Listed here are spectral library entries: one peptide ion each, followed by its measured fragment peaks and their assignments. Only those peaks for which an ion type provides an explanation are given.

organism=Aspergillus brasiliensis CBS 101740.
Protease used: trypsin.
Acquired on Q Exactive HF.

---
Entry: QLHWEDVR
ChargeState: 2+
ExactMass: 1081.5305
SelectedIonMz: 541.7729
mass: [86.0971,110.0713,175.1185,214.1543,224.1383,251.1492,274.1866,324.1445,361.1994,362.1807,379.2074,389.2104,421.1968,532.7684,533.2604,568.2086,704.3331,791.3505,792.3318,841.3892]
y: [22,50,21,9,8,6,100,6,7,13,7,7,16,7,9,9,35,6,11,16]
ann: ["immonium L/I","immonium H","y1","a2","b2-H2O","int(LH)","y2","int(HW)","b3-H2O","b3-NH3","b3","y3","y6 2+","p-H2O 2+","p-NH3 2+","int(HWED)","y5","b6-H2O","b6-NH3","y6"]
Match probability: 0.99

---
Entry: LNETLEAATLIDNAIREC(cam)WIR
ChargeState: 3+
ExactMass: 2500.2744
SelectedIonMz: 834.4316
mass: [175.1179,211.1072,228.1343,244.0932,609.3168,779.9093,830.4327,865.9531,866.4475,901.4756,956.9883,965.9947,1022.5274,1073.0571,1129.0623,1137.5704,1194.6027]
y: [24,16,38,19,54,11,31,26,33,63,9,100,60,61,14,39,11]
ann: ["y1","b2-NH3","b2","int(NE)","y9 2+","y12 2+","y13 2+","y14 2+","y14 2+ isotope","y15 2+","y16-H2O 2+","y16 2+","y17 2+","y18 2+","y19-NH3 2+","y19 2+","y20 2+"]
Match probability: 0.99